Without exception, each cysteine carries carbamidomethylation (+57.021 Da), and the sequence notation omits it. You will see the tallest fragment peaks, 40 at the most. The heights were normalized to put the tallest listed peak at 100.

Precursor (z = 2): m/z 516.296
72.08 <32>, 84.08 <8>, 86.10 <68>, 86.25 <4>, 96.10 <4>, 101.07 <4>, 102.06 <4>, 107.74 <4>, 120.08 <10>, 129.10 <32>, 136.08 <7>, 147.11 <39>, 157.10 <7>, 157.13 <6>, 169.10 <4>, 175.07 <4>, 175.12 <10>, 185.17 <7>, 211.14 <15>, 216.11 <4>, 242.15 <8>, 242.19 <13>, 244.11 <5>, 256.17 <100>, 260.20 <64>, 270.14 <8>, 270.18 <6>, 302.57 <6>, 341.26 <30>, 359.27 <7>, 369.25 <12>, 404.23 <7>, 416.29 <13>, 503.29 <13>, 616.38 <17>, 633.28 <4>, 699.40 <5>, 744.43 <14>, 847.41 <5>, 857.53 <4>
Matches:
1. SSIQLVQTR - almost certain, 99%
Modifications: none
Calculated monoisotopic mass: 1030.5771 Da
Explained intensity: 30%
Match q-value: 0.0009
Organism: Aspergillus brasiliensis
Precursor neutral mass: 1030.577 Da
Residues whose order the peaks leave open: Q7-T8
Labelled peaks:
m/z 72.08: imm(V)
m/z 86.10: imm(L/I)
m/z 101.07: imm(Q)
m/z 175.07: b2
m/z 175.12: y1
m/z 270.14: b3-H2O
m/z 404.23: y3
m/z 503.29: y4
m/z 616.38: y5
m/z 744.43: y6
m/z 857.53: y7

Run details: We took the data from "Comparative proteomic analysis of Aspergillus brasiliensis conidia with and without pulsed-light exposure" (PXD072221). The biological source of the sample is Aspergillus brasiliensis CBS 101740. Conditions of this sample: strain: CBS 101740; material: conidia; treatment: untreated control; dose: 0 J/cm2. The peptides come from proteins digested with trypsin. Acquisition was done on Q Exactive HF.